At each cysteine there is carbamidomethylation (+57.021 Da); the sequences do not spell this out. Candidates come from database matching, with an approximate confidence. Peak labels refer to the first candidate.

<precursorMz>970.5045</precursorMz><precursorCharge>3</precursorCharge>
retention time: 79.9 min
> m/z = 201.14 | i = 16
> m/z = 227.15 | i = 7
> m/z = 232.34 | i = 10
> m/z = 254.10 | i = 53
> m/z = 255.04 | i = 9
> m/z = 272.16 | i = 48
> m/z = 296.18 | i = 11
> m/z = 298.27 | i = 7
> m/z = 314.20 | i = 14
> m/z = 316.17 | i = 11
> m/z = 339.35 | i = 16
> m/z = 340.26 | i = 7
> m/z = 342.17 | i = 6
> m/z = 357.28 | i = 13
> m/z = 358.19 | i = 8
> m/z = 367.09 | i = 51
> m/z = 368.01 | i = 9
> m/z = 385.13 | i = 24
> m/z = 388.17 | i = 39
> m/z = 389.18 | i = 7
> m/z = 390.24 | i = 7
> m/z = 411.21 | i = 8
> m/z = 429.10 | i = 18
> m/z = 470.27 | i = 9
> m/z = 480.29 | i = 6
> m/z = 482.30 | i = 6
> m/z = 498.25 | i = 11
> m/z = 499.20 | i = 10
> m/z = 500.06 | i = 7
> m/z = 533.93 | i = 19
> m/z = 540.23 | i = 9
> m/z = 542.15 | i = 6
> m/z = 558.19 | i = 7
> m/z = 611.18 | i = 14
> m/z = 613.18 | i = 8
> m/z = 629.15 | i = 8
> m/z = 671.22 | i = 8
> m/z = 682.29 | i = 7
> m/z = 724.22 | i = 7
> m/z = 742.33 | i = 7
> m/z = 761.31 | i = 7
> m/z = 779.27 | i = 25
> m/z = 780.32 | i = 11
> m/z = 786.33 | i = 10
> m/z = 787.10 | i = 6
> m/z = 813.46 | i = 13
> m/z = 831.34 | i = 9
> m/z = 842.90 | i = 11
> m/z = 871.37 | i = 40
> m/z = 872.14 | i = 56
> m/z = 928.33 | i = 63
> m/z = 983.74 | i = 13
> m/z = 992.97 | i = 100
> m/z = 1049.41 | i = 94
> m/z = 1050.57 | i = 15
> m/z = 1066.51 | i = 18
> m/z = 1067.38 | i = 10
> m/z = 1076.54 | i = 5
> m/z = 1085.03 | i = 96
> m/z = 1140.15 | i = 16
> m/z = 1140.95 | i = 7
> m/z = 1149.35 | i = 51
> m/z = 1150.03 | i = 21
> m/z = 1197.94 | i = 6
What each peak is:
ion	m/z
y2	232.34
y3	388.17
y6	779.27
y6++	390.24
y9	1066.51
y9++	533.93
y13++	786.33
y14++	842.90
y15++	871.37
y16++	928.33
y17++	992.97
y18++	1049.41
y19++	1085.03
y20++	1149.35
b3	272.16
b4	385.13
b5	498.25
b7	742.33
b8	813.46
y6-H2O	761.31
y20-H2O++	1140.15
b3-H2O	254.10
b5-H2O	480.29
b7-H2O	724.22
a4	357.28
a5	470.27
y3 13C	389.18
y6 13C	780.32
y9 13C	1067.38
Proposed sequence: ALSILDEAIELGINYLDTADLYDRGR (0.99)
Molecular formula: C128H205N33O44
Calculated mass: 2908.4818 Da
Error: +3.4 ppm
Share of listed intensity explained: 66%
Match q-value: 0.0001
From protein: Uncharacterized oxidoreductase YqkF (yqkF, P54569)
Location: 30-55
Protein's organism: Bacillus subtilis
Precursor neutral mass: 2908.492 Da
Order not fixed by the main ion series: A1-S3, N14-D17, T18-D20, L21-D23, G25-R26

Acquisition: Species of origin: Bacillus subtilis subsp. subtilis NCIB 3610 = ATCC 6051 = DSM 10. Recorded for this sample: strain: NCIB 3610; material: pellicle biofilm cells; time: 28 h. Proteolysis: trypsin. The method of fragmentation was HCD. Expect fragment mass errors of up to 0.5 m/z.